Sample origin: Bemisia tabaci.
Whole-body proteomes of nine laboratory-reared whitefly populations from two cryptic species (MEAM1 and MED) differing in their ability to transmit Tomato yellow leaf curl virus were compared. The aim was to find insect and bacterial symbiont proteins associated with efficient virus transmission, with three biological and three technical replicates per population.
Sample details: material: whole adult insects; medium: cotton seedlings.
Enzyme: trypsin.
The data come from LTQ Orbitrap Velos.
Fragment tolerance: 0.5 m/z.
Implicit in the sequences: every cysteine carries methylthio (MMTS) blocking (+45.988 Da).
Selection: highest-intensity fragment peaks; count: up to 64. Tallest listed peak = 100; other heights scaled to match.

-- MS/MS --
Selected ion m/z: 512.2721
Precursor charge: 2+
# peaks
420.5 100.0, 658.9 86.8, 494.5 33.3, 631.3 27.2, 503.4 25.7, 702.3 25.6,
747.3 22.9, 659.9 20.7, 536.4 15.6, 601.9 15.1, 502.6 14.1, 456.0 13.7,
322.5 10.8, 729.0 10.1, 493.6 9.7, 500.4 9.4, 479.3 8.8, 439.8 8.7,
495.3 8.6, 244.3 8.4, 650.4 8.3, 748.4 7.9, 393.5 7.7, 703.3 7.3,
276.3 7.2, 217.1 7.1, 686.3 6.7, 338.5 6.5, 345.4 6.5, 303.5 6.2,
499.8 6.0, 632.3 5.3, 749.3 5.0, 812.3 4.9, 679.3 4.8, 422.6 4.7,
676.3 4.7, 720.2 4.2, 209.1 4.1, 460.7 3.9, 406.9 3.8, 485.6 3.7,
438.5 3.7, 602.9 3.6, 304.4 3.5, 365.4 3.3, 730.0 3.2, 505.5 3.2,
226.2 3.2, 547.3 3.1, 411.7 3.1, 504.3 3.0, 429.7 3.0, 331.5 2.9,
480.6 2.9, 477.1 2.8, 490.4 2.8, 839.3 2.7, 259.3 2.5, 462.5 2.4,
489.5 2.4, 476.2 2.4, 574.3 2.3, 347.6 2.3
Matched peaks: 345.4 -> y3 +VAR; 631.3 -> y6 +GND; 702.3 -> y7 +A; 420.5 -> y8 2+ +H; 456.0 -> y9 2+ +A; 322.5 -> b3 +LAH; 679.3 -> b7; 547.3 -> b6-NH3; 536.4 -> a6; 503.4 -> p-H2O 2+; 632.3 -> y6 M+1; 703.3 -> y7 M+1
Likeliest peptide: LAHAGNDVAR [confident]
Mods: none
Bond coverage: 5 of 9
Protein's organism: Bemisia tabaci
Stretches of unproven order: G5-D7, V8-R10